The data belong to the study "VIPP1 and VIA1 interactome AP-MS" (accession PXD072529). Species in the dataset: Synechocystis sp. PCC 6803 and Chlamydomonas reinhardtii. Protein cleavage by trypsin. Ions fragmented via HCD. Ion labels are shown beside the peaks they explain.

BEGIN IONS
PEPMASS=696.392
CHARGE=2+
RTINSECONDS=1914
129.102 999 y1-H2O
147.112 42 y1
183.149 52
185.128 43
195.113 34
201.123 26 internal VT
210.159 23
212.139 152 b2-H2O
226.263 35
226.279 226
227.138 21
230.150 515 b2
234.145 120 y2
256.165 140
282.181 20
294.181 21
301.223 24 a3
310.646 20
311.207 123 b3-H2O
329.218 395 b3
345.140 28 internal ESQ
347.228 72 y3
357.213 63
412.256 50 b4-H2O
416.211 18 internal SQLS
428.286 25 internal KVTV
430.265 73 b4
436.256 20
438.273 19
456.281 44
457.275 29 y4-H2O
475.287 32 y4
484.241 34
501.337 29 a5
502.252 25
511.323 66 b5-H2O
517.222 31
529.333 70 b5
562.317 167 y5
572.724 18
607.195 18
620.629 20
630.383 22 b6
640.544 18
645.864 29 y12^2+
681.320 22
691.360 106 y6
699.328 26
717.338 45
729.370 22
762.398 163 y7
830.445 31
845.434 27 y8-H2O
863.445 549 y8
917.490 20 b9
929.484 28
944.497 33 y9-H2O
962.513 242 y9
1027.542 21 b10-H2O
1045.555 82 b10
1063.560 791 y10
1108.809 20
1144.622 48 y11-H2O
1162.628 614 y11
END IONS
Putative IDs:
  TKVTVTAESQLSK - confident, 99%
Molecular formula: C59H106N16O22; Theoretical neutral mass: 1390.7668 Da; Matched intensity: 84%; Protein: Large ribosomal subunit protein eL22 (CHLRE_07g357850v5, A8JI94); Protein positions: 67-79; Residues whose order the peaks leave open: none